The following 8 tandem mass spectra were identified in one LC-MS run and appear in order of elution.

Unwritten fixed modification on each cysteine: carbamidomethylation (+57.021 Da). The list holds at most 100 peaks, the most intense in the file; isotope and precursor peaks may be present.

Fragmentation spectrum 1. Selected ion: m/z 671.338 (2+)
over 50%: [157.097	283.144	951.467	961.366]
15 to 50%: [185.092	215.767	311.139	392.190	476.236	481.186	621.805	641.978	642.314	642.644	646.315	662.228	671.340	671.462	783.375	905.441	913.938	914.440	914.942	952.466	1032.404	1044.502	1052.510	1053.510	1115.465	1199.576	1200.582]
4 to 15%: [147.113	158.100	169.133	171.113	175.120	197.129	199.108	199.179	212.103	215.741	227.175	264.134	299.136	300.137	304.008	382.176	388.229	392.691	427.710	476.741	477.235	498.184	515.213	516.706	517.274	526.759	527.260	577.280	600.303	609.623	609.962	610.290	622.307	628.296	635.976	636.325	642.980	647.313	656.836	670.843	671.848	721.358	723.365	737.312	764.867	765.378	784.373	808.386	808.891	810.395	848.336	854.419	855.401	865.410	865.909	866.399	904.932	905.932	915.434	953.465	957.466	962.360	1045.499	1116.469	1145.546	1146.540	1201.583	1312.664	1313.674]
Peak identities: 671.340 = p++; 621.805 = y(12)++; 1044.502 = y(10); 622.307 = y(12)++ 13C; 1145.546 = y(11); 671.848 = p++ 13C; 810.395 = y(8); 957.466 = y(9); 147.113 = y(1); 169.133 = a(2); 1045.499 = y(10) 13C; 1146.540 = y(11) 13C; 197.129 = b(2); 723.365 = y(7)
Proposed peptide: VPTSFSSPYSAAK
Confidence: fairly confident, 90%
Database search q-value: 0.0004 | Protein: Hydroxysteroid 11-beta-dehydrogenase 1-like protein (HSD11B1L, Q6Q7D1) | Residues whose order the peaks leave open: S7-A12
Looks chimeric with: SPPNSSEIFTPAHEENVR (3+), giving 175.120 = y(1); 185.092 = b(2); 388.229 = y(3); 517.274 = y(4); 646.315 = y(5); 783.375 = y(6); 951.467 = y(8); 1052.510 = y(9); 1199.576 = y(10); 1312.664 = y(11)

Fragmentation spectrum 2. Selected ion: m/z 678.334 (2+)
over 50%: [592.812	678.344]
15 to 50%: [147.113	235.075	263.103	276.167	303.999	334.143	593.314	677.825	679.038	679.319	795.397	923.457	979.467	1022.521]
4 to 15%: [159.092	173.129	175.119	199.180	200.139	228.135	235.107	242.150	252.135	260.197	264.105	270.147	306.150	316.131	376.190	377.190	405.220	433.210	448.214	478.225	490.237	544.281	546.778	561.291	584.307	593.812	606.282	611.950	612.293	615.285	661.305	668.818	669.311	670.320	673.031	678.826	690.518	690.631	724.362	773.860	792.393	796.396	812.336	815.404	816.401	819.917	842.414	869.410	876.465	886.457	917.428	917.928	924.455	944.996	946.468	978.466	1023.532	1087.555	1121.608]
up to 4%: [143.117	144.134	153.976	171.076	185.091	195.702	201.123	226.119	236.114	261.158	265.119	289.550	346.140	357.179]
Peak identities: 1022.521 = y(9); 923.457 = y(8); 334.143 = b(3); 276.167 = y(2); 795.397 = y(7); 235.075 = b(2); 724.362 = y(6); 1023.532 = y(9) 13C; 175.119 = y(1); 924.455 = y(8) 13C; 561.291 = y(5); 615.285 = b(6)-NH3; 796.396 = y(7) 13C; 448.214 = y(4); 316.131 = b(3)-H2O; 433.210 = b(4); 1121.608 = y(10); 306.150 = a(3); 270.147 = b(3)-CH4SO; 171.076 = b(2)-CH4SO
Proposed peptide: M[+15.9949]SVVQAYIGDTR
Confidence: confident, 99%
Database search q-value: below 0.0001 | Protein: Plasma membrane calcium-transporting ATPase 4 (ATP2B4, D3K0R6) | Residues whose order the peaks leave open: M1-S2, G9-D10

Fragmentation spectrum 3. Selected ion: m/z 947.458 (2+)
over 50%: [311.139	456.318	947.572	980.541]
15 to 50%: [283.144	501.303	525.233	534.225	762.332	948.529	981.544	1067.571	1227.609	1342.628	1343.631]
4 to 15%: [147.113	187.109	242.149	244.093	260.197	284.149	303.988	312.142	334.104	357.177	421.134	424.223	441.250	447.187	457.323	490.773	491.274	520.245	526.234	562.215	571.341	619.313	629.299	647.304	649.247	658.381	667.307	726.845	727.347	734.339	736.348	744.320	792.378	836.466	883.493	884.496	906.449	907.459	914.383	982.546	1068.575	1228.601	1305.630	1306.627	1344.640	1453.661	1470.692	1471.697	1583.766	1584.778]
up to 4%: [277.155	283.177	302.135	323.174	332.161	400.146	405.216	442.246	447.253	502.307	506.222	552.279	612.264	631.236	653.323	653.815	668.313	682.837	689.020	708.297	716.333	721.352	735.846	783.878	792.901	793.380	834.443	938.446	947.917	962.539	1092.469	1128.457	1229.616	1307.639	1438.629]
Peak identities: 980.541 = y(9); 311.139 = b(2); 456.318 = y(4); 981.544 = y(9) 13C; 283.144 = a(2); 1342.628 = y(12); 1067.571 = y(10); 525.233 = int(PPQSD); 1343.631 = y(12) 13C; 1227.609 = y(11); 424.223 = b(3); 883.493 = y(8); 1068.575 = y(10) 13C; 357.177 = int(LQD); 457.323 = y(4) 13C; 242.149 = int(LQ); 260.197 = y(2); 658.381 = y(6); 1471.697 = y(13) 13C; 490.773 = y(9)++; 147.113 = y(1); 1453.661 = y(13)-NH3; 667.307 = b(5); 1470.692 = y(13); 312.142 = b(2) 13C; 982.546 = y(9) 13C2; 526.234 = int(PPQSD) 13C; 571.341 = y(5); 726.845 = y(13)-H2O++; 1583.766 = y(14); 1344.640 = y(12) 13C2; 884.496 = y(8) 13C; 727.347 = y(13)-H2O++ 13C; 244.093 = int(QD); 1584.778 = y(14) 13C; 491.274 = y(9)++ 13C; 792.378 = y(14)++; 914.383 = b(7); 284.149 = a(2) 13C; 552.279 = b(4); 277.155 = int(YL); 962.539 = y(9)-H2O; 668.313 = b(5) 13C; 323.174 = int(PPQ); 938.446 = p-H2O++; 405.216 = int(YLQ); 735.846 = y(13)++; 783.878 = y(14)-NH3++; 442.246 = y(8)++
Proposed peptide: FYLQDCSPPQSDPVLK
Confidence: confident, 99%
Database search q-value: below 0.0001 | Protein: Glyoxalase domain-containing protein 4 (GLOD4, A0AAF6DM94) | Residues whose order the peaks leave open: F1-Y2, P9-Q10, P13-V14

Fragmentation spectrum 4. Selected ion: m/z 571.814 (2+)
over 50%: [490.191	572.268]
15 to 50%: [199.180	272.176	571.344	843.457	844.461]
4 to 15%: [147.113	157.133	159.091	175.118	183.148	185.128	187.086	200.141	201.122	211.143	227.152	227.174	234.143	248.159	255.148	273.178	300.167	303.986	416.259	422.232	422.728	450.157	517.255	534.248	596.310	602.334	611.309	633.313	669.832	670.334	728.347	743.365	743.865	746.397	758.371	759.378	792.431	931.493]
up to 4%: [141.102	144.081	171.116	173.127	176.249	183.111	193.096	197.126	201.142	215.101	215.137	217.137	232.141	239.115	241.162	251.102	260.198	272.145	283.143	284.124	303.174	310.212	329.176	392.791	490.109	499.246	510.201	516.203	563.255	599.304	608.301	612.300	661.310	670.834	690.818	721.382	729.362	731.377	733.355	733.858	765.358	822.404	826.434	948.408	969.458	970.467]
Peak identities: 843.457 = y(8); 272.176 = a(2); 422.232 = y(8)++; 147.113 = y(1); 159.091 = W immonium; 633.313 = y(6); 300.167 = b(2); 248.159 = y(2); 746.397 = y(7); 273.178 = a(2) 13C; 534.248 = y(5); 729.362 = y(7)-NH3; 310.212 = int(PLV); 826.434 = y(8)-NH3
Proposed peptide: WIPLVNGDTK
Confidence: confident, 99%
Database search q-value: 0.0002 | Protein: Mitochondrial Rho GTPase 2 (RHOT2, Q5E9M9) | Residues whose order the peaks leave open: W1-I2, N6-D8
Looks chimeric with: ALANM[+15.9949]HESLEWLAGR (3+), giving 175.118 = y(1); 185.128 = b(2); 232.141 = y(2); 303.174 = y(3); 416.259 = y(4); 602.334 = y(5); 731.377 = y(6); 844.461 = y(7); 931.493 = y(8)

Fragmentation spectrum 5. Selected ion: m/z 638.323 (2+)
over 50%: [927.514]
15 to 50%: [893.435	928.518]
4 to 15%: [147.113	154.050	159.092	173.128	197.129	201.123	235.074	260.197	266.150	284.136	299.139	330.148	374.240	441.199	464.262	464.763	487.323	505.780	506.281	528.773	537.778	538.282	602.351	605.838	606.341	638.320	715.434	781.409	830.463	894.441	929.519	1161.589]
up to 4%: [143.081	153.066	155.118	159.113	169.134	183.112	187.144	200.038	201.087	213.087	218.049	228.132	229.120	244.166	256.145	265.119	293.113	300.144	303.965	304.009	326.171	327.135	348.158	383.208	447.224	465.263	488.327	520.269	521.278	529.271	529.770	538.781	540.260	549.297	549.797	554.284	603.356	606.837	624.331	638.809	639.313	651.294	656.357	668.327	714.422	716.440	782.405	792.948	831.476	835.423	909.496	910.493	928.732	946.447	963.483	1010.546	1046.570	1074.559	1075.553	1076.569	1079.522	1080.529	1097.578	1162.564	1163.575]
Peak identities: 893.435 = y(9); 201.123 = y(2)-NH3; 894.441 = y(9) 13C; 147.113 = y(1); 159.092 = W immonium; 197.129 = b(2); 638.320 = p++; 1079.522 = y(10); 169.134 = a(2); 383.208 = b(3); 624.331 = y(6); 1080.529 = y(10) 13C; 447.224 = y(9)++; 540.260 = y(10)++
Proposed peptide: VPWPGDFGTTAK
Confidence: fairly confident, 90%
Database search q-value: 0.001 | Protein: Cadherin EGF LAG seven-pass G-type receptor 2 (CELSR2, G3MXZ5) | Residues whose order the peaks leave open: V1-P2, P4-D6, F7-A11

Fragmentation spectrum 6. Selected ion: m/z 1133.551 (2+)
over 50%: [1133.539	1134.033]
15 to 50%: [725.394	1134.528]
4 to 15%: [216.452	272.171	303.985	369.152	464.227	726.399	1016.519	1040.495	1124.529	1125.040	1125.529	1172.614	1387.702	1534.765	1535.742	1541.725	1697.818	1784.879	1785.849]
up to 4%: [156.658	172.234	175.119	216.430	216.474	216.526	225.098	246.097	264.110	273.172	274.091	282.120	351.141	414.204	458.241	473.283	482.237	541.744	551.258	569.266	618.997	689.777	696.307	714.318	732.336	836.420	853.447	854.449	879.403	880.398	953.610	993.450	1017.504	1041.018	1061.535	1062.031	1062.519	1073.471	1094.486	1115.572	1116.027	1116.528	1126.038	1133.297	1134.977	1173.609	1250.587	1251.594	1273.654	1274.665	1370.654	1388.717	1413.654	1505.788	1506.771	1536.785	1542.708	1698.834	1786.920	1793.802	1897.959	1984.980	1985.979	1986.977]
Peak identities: 1125.040 = p-NH3++; 272.171 = y(2); 1172.614 = b(11); 1534.765 = y(13); 1124.529 = p-H2O++; 1173.609 = b(11) 13C; 1273.654 = b(12); 993.450 = y(8); 1274.665 = b(12) 13C; 458.241 = y(4); 1094.486 = y(9); 273.172 = y(2) 13C; 175.119 = y(1)
Proposed peptide: DSNGARMLTLITEQFMADPR
Confidence: fairly confident, 90%
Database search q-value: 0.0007 | Residues whose order the peaks leave open: D1-M7, L8-I11, E13-M16, A17-D18

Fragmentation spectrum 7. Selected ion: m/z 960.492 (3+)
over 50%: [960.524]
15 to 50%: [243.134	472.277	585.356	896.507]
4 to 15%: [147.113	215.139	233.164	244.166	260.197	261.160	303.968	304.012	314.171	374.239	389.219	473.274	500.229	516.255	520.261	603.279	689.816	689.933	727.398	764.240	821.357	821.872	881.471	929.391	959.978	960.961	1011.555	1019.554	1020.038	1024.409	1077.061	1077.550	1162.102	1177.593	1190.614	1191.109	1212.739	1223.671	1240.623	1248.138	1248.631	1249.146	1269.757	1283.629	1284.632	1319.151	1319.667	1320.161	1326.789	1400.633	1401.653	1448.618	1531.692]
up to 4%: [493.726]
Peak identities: 243.134 = b(2); 1248.631 = y(25)++ 13C; 1248.138 = y(25)++; 1077.061 = y(21)++; 314.171 = b(3); 1190.614 = y(24)++; 147.113 = y(1); 1319.151 = y(27)++; 1191.109 = y(24)++ 13C; 1162.102 = y(23)++; 1019.554 = y(20)++; 1283.629 = y(26)++; 215.139 = a(2); 1223.671 = y(12); 500.229 = b(5); 374.239 = y(4)
Proposed peptide: LEAADGGLDSAELATELGVEHQTVVGAVK
Confidence: fairly confident, 90%
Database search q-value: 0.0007 | Protein: Phenylalanine--tRNA ligase alpha subunit (FARSA, A7MBD4) | Residues whose order the peaks leave open: L1-E2, G7-L8, S10-L17, G18-V25, G26-V28
Looks chimeric with: FLQMCNDDPDVLPDLK (2+), giving 260.197 = y(2); 261.160 = b(2); 389.219 = b(3); 472.277 = y(4); 520.261 = b(4); 585.356 = y(5); 896.507 = y(8); 1400.633 = y(12); 1448.618 = b(12)

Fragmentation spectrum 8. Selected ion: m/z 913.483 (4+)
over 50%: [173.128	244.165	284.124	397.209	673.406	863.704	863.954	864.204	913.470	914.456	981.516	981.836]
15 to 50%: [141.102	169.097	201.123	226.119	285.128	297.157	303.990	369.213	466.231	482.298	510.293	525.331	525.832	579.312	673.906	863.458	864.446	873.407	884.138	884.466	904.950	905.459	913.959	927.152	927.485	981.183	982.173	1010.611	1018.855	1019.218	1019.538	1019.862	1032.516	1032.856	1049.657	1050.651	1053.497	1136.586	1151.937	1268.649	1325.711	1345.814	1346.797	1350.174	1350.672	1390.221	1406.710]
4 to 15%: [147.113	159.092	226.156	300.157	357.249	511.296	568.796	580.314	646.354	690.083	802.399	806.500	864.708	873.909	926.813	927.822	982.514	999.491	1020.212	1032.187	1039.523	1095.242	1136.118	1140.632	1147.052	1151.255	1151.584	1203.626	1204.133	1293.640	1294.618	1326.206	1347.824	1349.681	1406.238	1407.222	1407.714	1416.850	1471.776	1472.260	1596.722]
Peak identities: 284.124 = int(PAD); 863.704 = y(30)++++ 13C; 863.954 = y(30)++++ 13C2; 244.165 = y(2); 864.204 = y(30)++++ 13C3; 173.128 = a(2); 397.209 = int(LPAD); 673.406 = y(12)++; 981.516 = y(25)+++ 13C; 510.293 = int(PADIL); 863.458 = y(30)++++; 369.213 = b(4); 673.906 = y(12)++ 13C; 1049.657 = y(9); 981.183 = y(25)+++; 201.123 = b(2); 1345.814 = y(12); 927.152 = y(24)+++ 13C; 525.331 = y(9)++; 1050.651 = y(9) 13C; 1350.174 = b(24)++; 1018.855 = y(26)+++; 927.485 = y(24)+++ 13C2; 1350.672 = b(24)++ 13C; 579.312 = b(6)-H2O; 466.231 = b(5)-H2O; 1136.586 = b(30)+++; 525.832 = y(9)++ 13C; 285.128 = int(PAD) 13C; 297.157 = int(APQ); 226.156 = y(2)-H2O; 147.113 = y(1); 511.296 = int(PADIL) 13C; 927.822 = y(24)+++ 13C3; 926.813 = y(24)+++; 357.249 = y(3); 1416.850 = y(13); 300.157 = int(ADI); 580.314 = b(6)-H2O 13C
Proposed peptide: SLPADILYEDQQCLAFRDVAPQAPVHFLVIPK
Confidence: fairly confident, 90%
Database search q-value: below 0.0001 | Protein: Adenosine 5'-monophosphoramidase HINT2 (HINT2, Q8SQ21) | Residues whose order the peaks leave open: S1-L2, P3-A4, D5-I6, E9-V19, P21-A23, V25-V29

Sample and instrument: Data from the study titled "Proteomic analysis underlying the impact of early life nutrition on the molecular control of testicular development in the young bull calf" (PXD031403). This one is from Bos taurus. Holstein bull calves were fed a high or moderate plane of nutrition for the first 12 weeks of life. Testes parenchyma proteomes were compared to see how early life nutrition affects testicular development. Experimental condition: material: testes parenchyma. The digesting enzyme was trypsin. Instrument used: Q Exactive. Fragmentation used: HCD.